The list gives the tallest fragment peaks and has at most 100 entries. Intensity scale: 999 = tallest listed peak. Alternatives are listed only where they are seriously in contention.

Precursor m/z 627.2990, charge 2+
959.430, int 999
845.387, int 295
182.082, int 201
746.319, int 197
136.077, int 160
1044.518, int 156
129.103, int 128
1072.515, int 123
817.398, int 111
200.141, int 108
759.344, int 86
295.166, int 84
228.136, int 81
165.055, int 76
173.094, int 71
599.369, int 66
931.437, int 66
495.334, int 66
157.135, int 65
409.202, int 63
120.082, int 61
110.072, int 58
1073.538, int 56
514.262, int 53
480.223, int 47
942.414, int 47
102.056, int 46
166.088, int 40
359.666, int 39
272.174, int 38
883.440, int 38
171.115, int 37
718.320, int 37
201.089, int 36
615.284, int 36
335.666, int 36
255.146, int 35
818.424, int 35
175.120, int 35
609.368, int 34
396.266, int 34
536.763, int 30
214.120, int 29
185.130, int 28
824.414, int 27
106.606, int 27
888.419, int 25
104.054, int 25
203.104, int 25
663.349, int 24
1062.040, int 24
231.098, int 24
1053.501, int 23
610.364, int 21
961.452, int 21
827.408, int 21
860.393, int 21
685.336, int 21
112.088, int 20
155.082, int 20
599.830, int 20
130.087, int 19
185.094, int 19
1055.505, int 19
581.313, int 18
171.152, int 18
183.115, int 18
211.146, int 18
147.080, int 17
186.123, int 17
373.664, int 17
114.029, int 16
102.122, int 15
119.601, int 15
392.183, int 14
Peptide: AEEREMVNIY, probability 0.99
Modifications: none
Chemical formula: C53H84N14O19S
Calculated mass: 1252.5758 Da
Error: +6.1 ppm
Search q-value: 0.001
Source protein: 2Fe-2S iron-sulfur cluster binding domain-containing protein (SAMN02745219_03088, A0A1M6L940)
Residues: 2-11
Precursor neutral mass: 1252.583 Da
Termini: one end was not made by the enzyme
Matched peaks:
- 182.082: y1
- 295.166: y2
- 1053.501: y8
- 201.089: b2
- 615.284: b5
- 746.319: b6
- 373.664: b6^2
- 845.387: b7
- 959.430: b8
- 480.223: b8^2
- 1072.515: b9
- 536.763: b9^2
- 392.183: y3-NH3
- 942.414: b8-NH3
- 1055.505: b9-NH3
- 173.094: a2
- 718.320: a6
- 817.398: a7
- 931.437: a8
- 1044.518: a9
- 186.123: VN-CO internal
- 200.141: NI-CO internal
- 214.120: VN internal
- 228.136: NI internal
- 102.056: immonium E
- 104.054: immonium M
- 112.088: immonium R-NH3
- 136.077: immonium Y

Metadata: Species of origin: Desulfofundulus sp. TPOSR. Sample details: strain: TPOSR (DSM 110707); genome: GCF_011393055.1; material: cells; time: mid-exponential phase. For digestion, trypsin was used. Instrument: Orbitrap Exploris 480 (fragmentation by HCD).